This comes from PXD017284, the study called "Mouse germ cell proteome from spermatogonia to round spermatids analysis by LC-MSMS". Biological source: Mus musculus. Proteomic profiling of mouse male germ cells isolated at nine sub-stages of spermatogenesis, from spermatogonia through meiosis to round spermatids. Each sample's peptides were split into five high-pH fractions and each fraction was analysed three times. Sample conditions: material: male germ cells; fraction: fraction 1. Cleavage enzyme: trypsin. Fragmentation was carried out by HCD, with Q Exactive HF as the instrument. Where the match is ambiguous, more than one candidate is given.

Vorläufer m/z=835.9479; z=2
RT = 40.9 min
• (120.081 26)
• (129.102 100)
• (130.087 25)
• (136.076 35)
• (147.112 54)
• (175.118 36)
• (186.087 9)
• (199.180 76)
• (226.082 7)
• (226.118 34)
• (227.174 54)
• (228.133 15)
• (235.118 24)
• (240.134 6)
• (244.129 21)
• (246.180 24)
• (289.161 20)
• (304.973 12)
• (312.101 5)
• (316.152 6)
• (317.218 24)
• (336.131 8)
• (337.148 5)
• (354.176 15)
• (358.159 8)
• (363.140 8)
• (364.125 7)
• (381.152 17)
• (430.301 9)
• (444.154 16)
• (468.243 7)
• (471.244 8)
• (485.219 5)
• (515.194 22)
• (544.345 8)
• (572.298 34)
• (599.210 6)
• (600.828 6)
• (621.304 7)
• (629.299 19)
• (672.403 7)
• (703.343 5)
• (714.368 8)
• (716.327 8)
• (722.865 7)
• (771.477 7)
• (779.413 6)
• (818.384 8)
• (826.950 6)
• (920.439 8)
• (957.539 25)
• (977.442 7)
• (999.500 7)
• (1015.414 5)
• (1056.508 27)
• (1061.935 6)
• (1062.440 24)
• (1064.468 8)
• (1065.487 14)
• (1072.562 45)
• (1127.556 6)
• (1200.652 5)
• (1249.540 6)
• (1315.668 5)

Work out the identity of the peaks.
  129.102 y(1)-H2O
  130.087 y(1)-NH3
  147.112 y(1)
  199.180 a(2)
  227.174 b(2)
  246.180 y(2)
  317.218 y(3)
  358.159 int LED
  430.301 y(4)
  471.244 b(4)
  544.345 y(5)
  600.828 y(11)++
  621.304 b(11)++
  672.403 y(6)
  714.368 b(6)
  722.865 y(13)++
  771.477 y(7)
  779.413 y(14)++
  826.950 p-H2O++
  957.539 y(9)
  999.500 b(9)
  1072.562 y(10)
  1127.556 b(10)
  1200.652 y(11)
  1315.668 y(12)

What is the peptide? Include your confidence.
LLEDKN(deam)GEVQNLAVK, confident, 99%

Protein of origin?
Cullin-associated NEDD8-dissociated protein 1 (Cand1, Q6ZQ38), residues 56 to 70.